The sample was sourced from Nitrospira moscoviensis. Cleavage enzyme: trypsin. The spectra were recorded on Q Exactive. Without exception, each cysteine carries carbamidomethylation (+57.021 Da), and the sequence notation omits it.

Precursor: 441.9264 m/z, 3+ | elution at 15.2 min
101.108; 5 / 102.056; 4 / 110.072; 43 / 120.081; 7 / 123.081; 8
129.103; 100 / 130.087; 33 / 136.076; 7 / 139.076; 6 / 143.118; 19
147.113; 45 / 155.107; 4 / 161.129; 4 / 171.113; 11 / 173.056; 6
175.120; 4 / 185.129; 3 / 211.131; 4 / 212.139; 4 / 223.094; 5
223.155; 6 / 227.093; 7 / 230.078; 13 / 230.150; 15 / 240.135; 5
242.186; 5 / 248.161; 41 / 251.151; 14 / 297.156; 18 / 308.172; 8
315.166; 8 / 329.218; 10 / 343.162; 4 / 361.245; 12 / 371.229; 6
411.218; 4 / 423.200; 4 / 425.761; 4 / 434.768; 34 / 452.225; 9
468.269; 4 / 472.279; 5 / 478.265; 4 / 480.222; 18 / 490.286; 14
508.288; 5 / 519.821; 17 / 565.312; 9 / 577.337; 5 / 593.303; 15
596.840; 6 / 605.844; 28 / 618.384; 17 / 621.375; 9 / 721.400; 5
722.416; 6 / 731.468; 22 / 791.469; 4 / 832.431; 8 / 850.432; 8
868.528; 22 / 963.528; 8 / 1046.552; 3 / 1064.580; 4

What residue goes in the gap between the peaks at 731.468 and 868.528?
Between the peaks lies a gap of 137.060, matching histidine (H), for which the residue mass is 137.059.

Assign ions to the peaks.
ion	m/z
y1	147.113
y2	248.161
y3	361.245
y4	490.286
y5	618.384
y6	731.468
y7	868.528
y7++	434.768
y9++	519.821
y10++	577.337
y11++	605.844
b2	171.113
b4	343.162
b6	593.303
b6++	297.156
b9	963.528
y1-H2O	129.103
y1-NH3	130.087
y2-H2O	230.150
y4-H2O	472.279
y7-H2O++	425.761
y11-H2O++	596.840
a2	143.118
a4	315.166
a6	565.312
internal-GD	173.056
internal-IH-CO	223.155
internal-GDG	230.078
internal-LK	242.186
internal-IH	251.151
internal-GIH	308.172
internal-LKE	371.229
internal-DGIH	423.200
internal-HLKE	508.288
K immonium	101.108
E immonium	102.056
H immonium	110.072

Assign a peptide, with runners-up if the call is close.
{"IGDGIHLKEITK": 0.99}